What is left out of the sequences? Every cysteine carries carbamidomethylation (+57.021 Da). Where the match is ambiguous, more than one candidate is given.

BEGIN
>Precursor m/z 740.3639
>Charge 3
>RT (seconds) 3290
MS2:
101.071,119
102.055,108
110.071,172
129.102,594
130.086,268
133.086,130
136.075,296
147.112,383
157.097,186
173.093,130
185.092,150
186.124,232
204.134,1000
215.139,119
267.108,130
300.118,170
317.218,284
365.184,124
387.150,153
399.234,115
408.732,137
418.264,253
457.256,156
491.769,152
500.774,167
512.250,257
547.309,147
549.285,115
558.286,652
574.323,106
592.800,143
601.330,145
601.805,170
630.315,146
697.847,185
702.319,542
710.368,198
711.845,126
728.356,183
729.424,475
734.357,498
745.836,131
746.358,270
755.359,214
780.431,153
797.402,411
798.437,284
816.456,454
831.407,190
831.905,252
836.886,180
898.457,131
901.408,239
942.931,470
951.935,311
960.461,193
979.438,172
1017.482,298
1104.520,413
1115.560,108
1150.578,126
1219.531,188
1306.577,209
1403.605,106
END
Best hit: IERTTKSPSDSGYSYETIGK
Confidence: 0.99
Mods: none
Chemical formula: C95H151N25O36
Theoretical neutral mass: 2218.0754 Da
Stretches of unproven order: I1-R3
Peak labels:
147.112 → y1
204.134 → y2
317.218 → y3
418.264 → y4
547.309 → y5
710.368 → y6
797.402 → y7
960.461 → y8
1017.482 → y9
1104.520 → y10
1219.531 → y11
1306.577 → y12
702.319 → y13(2+)
745.836 → y14(2+)
399.234 → b3
601.330 → b5
729.424 → b6
816.456 → b7
408.732 → b7(2+)
457.256 → b8(2+)
500.774 → b9(2+)
1115.560 → b10
558.286 → b10(2+)
601.805 → b11(2+)
630.315 → b12(2+)
711.845 → b13(2+)
755.359 → b14(2+)
836.886 → b15(2+)
901.408 → b16(2+)
951.935 → b17(2+)
129.102 → y1-H2O
130.086 → y1-NH3
186.124 → y2-H2O
798.437 → b7-H2O
491.769 → b9-H2O(2+)
549.285 → b10-H2O(2+)
592.800 → b11-H2O(2+)
746.358 → b14-H2O(2+)
942.931 → b17-H2O(2+)
215.139 → a2
734.357 → precursor-H2O(3+)
157.097 → internal SP-CO
185.092 → internal SP
300.118 → internal PSD
387.150 → internal SPSD
102.055 → E immonium
136.075 → Y immonium

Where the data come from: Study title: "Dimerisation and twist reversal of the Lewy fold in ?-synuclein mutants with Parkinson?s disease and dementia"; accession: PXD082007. The biological material was derived from Homo sapiens. Sample conditions: material: brain; extract: sarkosyl-insoluble fraction; method: label-free LC-MS/MS, Q Exactive Plus. Digest: trypsin. The fragmentation method was HCD.